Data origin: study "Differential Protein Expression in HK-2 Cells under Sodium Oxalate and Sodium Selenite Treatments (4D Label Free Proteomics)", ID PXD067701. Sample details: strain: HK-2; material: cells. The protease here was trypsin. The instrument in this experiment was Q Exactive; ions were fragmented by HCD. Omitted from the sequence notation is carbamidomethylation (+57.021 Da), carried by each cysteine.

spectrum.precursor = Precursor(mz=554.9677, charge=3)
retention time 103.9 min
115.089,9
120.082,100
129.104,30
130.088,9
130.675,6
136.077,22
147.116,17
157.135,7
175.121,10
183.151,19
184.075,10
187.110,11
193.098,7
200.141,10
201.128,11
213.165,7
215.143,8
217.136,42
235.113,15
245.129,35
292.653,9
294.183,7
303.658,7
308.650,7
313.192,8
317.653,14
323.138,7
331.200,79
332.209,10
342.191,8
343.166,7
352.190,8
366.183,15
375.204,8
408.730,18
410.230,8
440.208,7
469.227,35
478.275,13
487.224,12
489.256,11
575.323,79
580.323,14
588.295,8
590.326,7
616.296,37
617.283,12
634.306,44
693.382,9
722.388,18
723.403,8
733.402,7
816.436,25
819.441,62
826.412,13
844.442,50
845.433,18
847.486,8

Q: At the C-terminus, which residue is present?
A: K (lysine).

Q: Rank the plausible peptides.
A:
  ESNRFPLPFPFPSK	high, 99%

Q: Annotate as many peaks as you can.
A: {"y(1)": 147.116, "y(3)": 331.200, "y(4)": 478.275, "y(5)": 575.323, "y(6)": 722.388, "y(7)": 819.441, "y(7)^2+": 410.230, "b(4)": 487.224, "b(5)": 634.306, "b(5)^2+": 317.653, "b(6)^2+": 366.183, "b(7)": 844.442, "y(1)-18": 129.104, "y(1)-17": 130.088, "y(3)-18": 313.192, "y(10)-17^2+": 580.323, "b(4)-18": 469.227, "b(4)-18^2+": 235.113, "b(5)-18": 616.296, "b(5)-17": 617.283, "b(5)-18^2+": 308.650, "b(7)-18": 826.412, "int FP-28": 217.136, "int FP": 245.129, "int PFPF": 489.256, "imm. F": 120.082}

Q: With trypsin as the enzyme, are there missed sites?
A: 1 found, after R4.

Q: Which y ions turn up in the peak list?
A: y1, y3, y4, y5, y6 and y7.

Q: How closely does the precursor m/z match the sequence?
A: +14.8 ppm, based on a calculated m/z of 554.9595.